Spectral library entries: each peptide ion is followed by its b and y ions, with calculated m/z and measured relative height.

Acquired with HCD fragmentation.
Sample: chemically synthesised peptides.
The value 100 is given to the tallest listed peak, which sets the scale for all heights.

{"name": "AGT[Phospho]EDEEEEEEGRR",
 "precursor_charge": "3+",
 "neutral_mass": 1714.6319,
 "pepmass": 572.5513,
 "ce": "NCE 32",
 "peaks": [[129.066, 10, "b(2)"], [175.119, 5, "y(1)"], [194.624, 2, "y(3)^2"], [259.146, 3, "y(4)^2"], [310.080, 3, "b(3)"], [323.667, 4, "y(5)^2"], [388.188, 9, "y(6)^2"], [388.242, 2, "y(3)"], [452.710, 11, "y(7)^2"], [517.231, 18, "y(8)^2"], [581.752, 40, "y(9)^2"], [639.266, 100, "y(10)^2"], [646.327, 2, "y(5)"], [703.787, 69, "y(11)^2"]]}

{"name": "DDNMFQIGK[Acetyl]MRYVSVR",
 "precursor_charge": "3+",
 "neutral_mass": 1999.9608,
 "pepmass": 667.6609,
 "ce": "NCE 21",
 "peaks": [[231.061, 4, "b(2)"], [345.104, 18, "b(3)"], [390.230, 1, "y(6)^2"], [455.750, 4, "y(7)^2"], [476.145, 9, "b(4)"], [540.803, 6, "y(8)^2"], [569.313, 47, "y(9)^2"], [623.213, 5, "b(5)"], [623.351, 1, "y(5)"], [625.856, 31, "y(10)^2"], [689.885, 58, "y(11)^2"], [751.272, 3, "b(6)"], [763.419, 100, "y(12)^2"], [828.939, 21, "y(13)^2"], [864.356, 4, "b(7)"], [885.961, 14, "y(14)^2"]]}

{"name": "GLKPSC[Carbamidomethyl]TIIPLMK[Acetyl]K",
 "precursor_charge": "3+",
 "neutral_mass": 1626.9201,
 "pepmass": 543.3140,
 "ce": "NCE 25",
 "peaks": [[171.113, 2, "b(2)"], [299.208, 2, "b(3)"], [317.218, 2, "y(2)"], [329.701, 33, "y(5)^2"], [372.689, 5, "b(7)^2"], [386.243, 6, "y(6)^2"], [429.231, 7, "b(8)^2"], [448.259, 6, "y(3)"], [485.773, 2, "b(9)^2"], [534.299, 3, "b(10)^2"], [561.343, 4, "y(4)"], [616.841, 1, "y(10)^2"], [643.323, 3, "b(6)"], [658.396, 100, "y(5)"], [729.415, 2, "y(12)^2"], [744.371, 20, "b(7)"], [771.480, 17, "y(6)"], [857.455, 39, "b(8)"], [884.564, 1, "y(7)"], [970.539, 11, "b(9)"]]}

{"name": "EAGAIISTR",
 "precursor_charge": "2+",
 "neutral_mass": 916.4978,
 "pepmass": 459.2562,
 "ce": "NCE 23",
 "peaks": [[175.119, 2, "y(1)"], [201.087, 8, "b(2)"], [258.108, 4, "b(3)"], [276.167, 4, "y(2)"], [295.187, 7, "y(5)^2"], [329.146, 9, "b(4)"], [359.216, 2, "y(7)^2"], [363.199, 51, "y(3)"], [394.735, 1, "y(8)^2"], [442.230, 6, "b(5)"], [476.283, 100, "y(4)"], [555.314, 1, "b(6)"], [589.367, 50, "y(5)"], [660.404, 5, "y(6)"], [717.425, 31, "y(7)"], [788.462, 2, "y(8)"]]}

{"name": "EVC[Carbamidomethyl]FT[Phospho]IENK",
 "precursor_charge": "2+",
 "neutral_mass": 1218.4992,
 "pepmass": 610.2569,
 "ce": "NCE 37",
 "peaks": [[147.113, 45, "y(1)"], [229.118, 17, "b(2)"], [261.156, 100, "y(2)"], [389.149, 8, "b(3)"], [390.198, 51, "y(3)"], [503.282, 46, "y(4)"]]}

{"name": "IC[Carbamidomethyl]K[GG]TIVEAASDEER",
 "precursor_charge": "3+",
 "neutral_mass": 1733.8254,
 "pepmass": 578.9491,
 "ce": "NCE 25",
 "peaks": [[175.119, 5, "y(1)"], [274.122, 9, "b(2)"], [304.162, 7, "y(2)"], [318.135, 3, "y(5)^2"], [353.654, 6, "y(6)^2"], [365.699, 5, "b(5)^2"], [389.172, 4, "y(7)^2"], [415.234, 12, "b(6)^2"], [433.204, 13, "y(3)"], [453.694, 3, "y(8)^2"], [479.755, 20, "b(7)^2"], [503.228, 4, "y(9)^2"], [515.273, 19, "b(8)^2"], [516.260, 5, "b(3)"], [548.231, 28, "y(4)"], [550.792, 7, "b(9)^2"], [594.308, 2, "b(10)^2"], [617.308, 7, "b(4)"], [635.263, 100, "y(5)"], [706.300, 81, "y(6)"], [730.392, 27, "b(5)"], [731.363, 17, "y(12)^2"], [777.337, 74, "y(7)"], [811.378, 12, "y(13)^2"], [829.460, 17, "b(6)"], [906.380, 60, "y(8)"], [958.503, 10, "b(7)"], [1005.448, 11, "y(9)"], [1029.540, 6, "b(8)"], [1118.532, 2, "y(10)"]]}

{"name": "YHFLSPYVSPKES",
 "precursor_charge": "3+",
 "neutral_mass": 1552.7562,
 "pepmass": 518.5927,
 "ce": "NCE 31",
 "peaks": [[106.050, 4, "y(1)"], [230.624, 10, "y(4)^2"], [274.140, 10, "y(5)^2"], [281.145, 2, "b(4)^2"], [301.130, 44, "b(2)"], [323.674, 5, "y(6)^2"], [324.661, 5, "b(5)^2"], [363.187, 33, "y(3)"], [373.187, 38, "b(6)^2"], [448.198, 37, "b(3)"], [453.732, 10, "y(8)^2"], [454.719, 4, "b(7)^2"], [460.240, 100, "y(4)"], [504.253, 3, "b(8)^2"], [547.272, 95, "y(5)"], [561.282, 18, "b(4)"], [646.341, 43, "y(6)"], [648.314, 79, "b(5)"], [745.367, 17, "b(6)"], [809.404, 11, "y(7)"], [906.457, 4, "y(8)"], [908.430, 43, "b(7)"]]}